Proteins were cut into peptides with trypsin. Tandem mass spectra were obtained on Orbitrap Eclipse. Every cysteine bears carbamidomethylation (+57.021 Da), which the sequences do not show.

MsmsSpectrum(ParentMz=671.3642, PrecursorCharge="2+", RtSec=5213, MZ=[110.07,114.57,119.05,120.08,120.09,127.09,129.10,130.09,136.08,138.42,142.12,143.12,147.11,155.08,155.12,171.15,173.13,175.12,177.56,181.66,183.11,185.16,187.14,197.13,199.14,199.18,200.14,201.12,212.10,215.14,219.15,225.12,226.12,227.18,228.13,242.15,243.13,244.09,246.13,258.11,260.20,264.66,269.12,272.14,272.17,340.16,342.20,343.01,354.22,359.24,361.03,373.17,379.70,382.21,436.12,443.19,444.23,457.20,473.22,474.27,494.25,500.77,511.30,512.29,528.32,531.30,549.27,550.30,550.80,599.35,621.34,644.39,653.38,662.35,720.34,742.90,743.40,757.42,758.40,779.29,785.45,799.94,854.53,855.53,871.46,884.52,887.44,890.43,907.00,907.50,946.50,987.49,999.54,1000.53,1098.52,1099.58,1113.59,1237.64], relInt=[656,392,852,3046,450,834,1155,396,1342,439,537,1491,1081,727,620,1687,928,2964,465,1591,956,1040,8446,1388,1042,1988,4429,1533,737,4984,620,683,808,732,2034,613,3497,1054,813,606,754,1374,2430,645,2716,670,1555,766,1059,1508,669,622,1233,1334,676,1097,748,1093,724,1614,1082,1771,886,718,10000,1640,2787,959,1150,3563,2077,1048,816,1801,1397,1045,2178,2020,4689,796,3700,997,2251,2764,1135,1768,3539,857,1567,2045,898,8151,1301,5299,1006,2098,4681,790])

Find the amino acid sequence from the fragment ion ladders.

Precursor at m/z 671.3642 and 2+, hence neutral mass 1340.714 Da.

y series from the C-terminal end, starting value H2O + H+ (19.018):
y1 175.12: +156.10 = R
y3 359.24: +184.12 = possibly A + L/I (order not shown)
y4 474.27: +115.03 = D
y5 621.34: +147.07 = F
y6 758.40: +137.06 = H
y7 887.44: +129.04 = E
y8 1000.53: +113.09 = L/I
y9 1099.58: +99.05 = V
Going from the last y ion to the whole peptide (MH+): 242.14 = possibly E + L/I, or K + N (order not shown)

b ions in order from the N-terminus, measured from a proton (1.007):
b2 243.13: +242.12 = possibly E + L/I, or K + N (order not shown)
b3 342.20: +99.07 = V

What the steps support is [242.12 Da]VLEHFD[184.12 Da]R; they leave the rest open. L is written for L/I.

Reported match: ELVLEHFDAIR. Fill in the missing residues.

The gap of 242.12 is EL, calculated 242.127.
The gap of 184.12 is AI, calculated 184.121.
Its calculated mass is 1340.709 Da, and the precursor gives 1340.714.

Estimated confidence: 99%
Fragment assignments:
| m/z | ion |
|---|---|
| 1000.53 | y8 |
| 215.14 | a2 |
| 758.40 | y6 |
| 887.44 | y7 |
| 243.13 | b2 |
| 120.08 | imm. F |
| 175.12 | y1 |
| 1099.58 | y9 |
| 621.34 | y5 |
| 662.35 | precursor-H2O++ |
| 500.77 | y8++ |
| 474.27 | y4 |
| 342.20 | b3 |
| 359.24 | y3 |
| 379.70 | y6++ |
| 550.80 | y9++ isotope |
| 550.30 | y9++ |
| 444.23 | y7++ |
| 225.12 | b2-H2O |
| 110.07 | imm. H |